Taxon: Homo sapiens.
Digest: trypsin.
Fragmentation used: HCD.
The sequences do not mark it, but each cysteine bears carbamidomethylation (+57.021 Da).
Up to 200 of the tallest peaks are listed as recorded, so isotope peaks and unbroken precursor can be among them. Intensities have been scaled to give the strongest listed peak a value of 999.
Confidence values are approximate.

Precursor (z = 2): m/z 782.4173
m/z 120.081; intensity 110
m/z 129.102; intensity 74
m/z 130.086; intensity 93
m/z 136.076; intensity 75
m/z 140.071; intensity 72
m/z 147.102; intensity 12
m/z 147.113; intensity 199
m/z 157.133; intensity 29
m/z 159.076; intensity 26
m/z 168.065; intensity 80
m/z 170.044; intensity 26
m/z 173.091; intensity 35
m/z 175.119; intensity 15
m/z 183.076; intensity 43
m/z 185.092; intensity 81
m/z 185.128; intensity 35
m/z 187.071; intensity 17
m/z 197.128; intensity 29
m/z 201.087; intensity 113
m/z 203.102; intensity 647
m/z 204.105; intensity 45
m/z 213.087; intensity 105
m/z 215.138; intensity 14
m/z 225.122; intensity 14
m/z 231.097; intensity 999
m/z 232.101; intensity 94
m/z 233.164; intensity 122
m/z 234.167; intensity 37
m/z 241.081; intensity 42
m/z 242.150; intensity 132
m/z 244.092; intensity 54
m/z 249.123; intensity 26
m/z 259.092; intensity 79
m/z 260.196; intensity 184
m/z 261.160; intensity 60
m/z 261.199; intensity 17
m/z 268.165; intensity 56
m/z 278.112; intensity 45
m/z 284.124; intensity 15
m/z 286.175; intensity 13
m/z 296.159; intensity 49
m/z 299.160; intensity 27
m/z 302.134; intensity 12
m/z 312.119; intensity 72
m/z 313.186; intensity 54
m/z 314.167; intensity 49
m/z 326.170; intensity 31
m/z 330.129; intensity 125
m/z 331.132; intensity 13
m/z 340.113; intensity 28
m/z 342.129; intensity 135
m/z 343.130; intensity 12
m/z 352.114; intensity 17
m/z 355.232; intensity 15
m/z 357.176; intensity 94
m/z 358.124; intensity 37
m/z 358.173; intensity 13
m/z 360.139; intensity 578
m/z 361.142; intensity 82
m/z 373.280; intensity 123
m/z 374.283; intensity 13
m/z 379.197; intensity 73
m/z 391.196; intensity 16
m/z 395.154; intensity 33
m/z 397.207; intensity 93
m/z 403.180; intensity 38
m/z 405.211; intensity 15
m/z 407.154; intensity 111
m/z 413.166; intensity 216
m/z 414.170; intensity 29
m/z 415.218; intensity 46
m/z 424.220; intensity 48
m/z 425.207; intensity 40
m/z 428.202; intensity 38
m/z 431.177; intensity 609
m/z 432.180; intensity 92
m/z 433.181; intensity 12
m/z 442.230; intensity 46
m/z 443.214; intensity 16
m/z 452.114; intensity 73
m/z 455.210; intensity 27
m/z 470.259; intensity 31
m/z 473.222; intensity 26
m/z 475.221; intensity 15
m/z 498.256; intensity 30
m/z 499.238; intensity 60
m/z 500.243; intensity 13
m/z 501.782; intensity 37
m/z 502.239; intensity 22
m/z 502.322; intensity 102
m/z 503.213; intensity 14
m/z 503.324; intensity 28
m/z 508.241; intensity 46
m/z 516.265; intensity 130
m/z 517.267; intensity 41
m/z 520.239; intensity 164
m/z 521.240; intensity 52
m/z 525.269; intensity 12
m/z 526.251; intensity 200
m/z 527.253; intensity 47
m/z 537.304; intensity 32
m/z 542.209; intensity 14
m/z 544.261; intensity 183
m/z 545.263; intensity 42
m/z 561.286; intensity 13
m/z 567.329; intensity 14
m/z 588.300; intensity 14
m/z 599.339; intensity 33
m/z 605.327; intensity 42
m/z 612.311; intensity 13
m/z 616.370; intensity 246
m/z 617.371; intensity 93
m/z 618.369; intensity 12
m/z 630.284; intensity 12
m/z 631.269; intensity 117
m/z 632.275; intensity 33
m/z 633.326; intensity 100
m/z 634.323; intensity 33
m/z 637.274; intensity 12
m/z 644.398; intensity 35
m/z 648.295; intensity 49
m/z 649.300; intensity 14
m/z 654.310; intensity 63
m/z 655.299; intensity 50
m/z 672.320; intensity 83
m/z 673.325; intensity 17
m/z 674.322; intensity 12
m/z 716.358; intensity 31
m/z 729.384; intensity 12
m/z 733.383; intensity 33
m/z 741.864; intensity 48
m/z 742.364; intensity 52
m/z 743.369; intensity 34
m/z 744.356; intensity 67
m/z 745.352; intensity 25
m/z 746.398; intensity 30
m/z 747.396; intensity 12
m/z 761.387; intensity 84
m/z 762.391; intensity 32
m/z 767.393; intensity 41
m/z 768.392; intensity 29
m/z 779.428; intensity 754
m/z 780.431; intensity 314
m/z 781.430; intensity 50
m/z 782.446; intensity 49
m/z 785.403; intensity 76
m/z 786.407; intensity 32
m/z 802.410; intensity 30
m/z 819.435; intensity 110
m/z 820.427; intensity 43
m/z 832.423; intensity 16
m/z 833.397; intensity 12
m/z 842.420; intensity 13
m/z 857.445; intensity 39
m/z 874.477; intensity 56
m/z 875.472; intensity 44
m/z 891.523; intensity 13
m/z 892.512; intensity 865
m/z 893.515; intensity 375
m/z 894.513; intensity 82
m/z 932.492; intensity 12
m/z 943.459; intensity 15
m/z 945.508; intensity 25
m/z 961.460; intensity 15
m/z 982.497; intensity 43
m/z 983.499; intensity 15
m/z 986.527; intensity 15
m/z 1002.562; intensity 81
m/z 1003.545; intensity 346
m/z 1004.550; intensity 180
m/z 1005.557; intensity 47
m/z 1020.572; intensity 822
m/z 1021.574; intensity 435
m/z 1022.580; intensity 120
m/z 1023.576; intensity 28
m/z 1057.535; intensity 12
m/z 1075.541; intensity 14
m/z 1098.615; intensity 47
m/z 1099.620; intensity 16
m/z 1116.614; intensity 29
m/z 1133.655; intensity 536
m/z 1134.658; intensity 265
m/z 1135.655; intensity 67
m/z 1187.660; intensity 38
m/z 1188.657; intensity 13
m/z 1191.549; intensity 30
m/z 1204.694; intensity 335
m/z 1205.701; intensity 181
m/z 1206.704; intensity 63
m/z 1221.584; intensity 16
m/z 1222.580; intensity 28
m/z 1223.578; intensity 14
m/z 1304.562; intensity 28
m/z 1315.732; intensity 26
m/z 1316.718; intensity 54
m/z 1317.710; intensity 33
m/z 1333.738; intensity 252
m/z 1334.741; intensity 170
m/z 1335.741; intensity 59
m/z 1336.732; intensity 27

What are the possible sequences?
TEEALQLYNQ[Deamidated]IIK
Match confidence: 0.98
Runners-up: -

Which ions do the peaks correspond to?
- 129.102: y1-H2O
- 130.086: y1-NH3
- 136.076: Y immonium
- 147.113: y1
- 157.133: int. AL-CO
- 173.091: int. EA-CO
- 183.076: int. EA-H2O
- 185.128: int. AL
- 201.087: int. EA
- 203.102: a2
- 204.105: a2 iso1
- 213.087: b2-H2O
- 231.097: b2
- 232.101: b2 iso1
- 241.081: int. EE-H2O
- 242.150: int. LQ
- 244.092: int. NQ[Deamidated]
- 259.092: int. EE
- 260.196: y2
- 261.199: y2 iso1
- 278.112: int. YN
- 312.119: int. EEA-H2O
- 313.186: int. ALQ
- 330.129: int. EEA
- 331.132: int. EEA iso1
- 342.129: b3-H2O
- 343.130: b3-H2O iso1
- 355.232: int. LQL
- 357.176: int. NQ[Deamidated]I
- 360.139: b3
- 361.142: b3 iso1
- 373.280: y3
- 374.283: y3 iso1
- 391.196: int. LYN
- 403.180: a4
- 405.211: int. QLY
- 407.154: int. YNQ[Deamidated]
- 413.166: b4-H2O
- 414.170: b4-H2O iso1
- 431.177: b4
- 432.180: b4 iso1
- 433.181: b4 iso2
- 442.230: int. EALQ
- 443.214: int. EEAL
- 470.259: int. NQ[Deamidated]II
- 502.322: y4
- 503.324: y4 iso1
- 516.265: a5
- 517.267: a5 iso1
- 520.239: int. LYNQ[Deamidated]
- 521.240: int. LYNQ[Deamidated] iso1
- 526.251: b5-H2O
- 527.253: b5-H2O iso1
- 544.261: b5
- 545.263: b5 iso1
- 567.329: y9++
- 599.339: y5-NH3
- 616.370: y5
- 617.371: y5 iso1
- 618.369: y5 iso2
- 654.310: b6-H2O
- 655.299: b6-NH3
- 672.320: b6
- 673.325: b6 iso1
- 767.393: b7-H2O
- 768.392: b7-H2O iso1
- 779.428: y6
- 780.431: y6 iso1
- 781.430: y6 iso2
- 785.403: b7
- 786.407: b7 iso1
- 892.512: y7
- 893.515: y7 iso1
- 894.513: y7 iso2
- 1003.545: y8-NH3
- 1004.550: y8-NH3 iso1
- 1005.557: y8-NH3 iso2
- 1020.572: y8
- 1021.574: y8 iso1
- 1022.580: y8 iso2
- 1023.576: y8 iso3
- 1133.655: y9
- 1134.658: y9 iso1
- 1135.655: y9 iso2
- 1187.660: y10-NH3
- 1188.657: y10-NH3 iso1
- 1191.549: b10
- 1204.694: y10
- 1205.701: y10 iso1
- 1206.704: y10 iso2
- 1315.732: y11-H2O
- 1316.718: y11-NH3
- 1317.710: y11-NH3 iso1
- 1333.738: y11
- 1334.741: y11 iso1
- 1335.741: y11 iso2

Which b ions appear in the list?
b2, b3, b4, b5, b6, b7 and b10.

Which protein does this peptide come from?
Signal recognition particle subunit SRP72 (SRP72, O76094), residues 242 to 254.

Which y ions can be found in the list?
y1, y2, y3, y4, y5, y6, y7, y8, y9, y10 and y11.

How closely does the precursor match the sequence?
From the calculated m/z, 782.4169, an error of +0.5 ppm follows.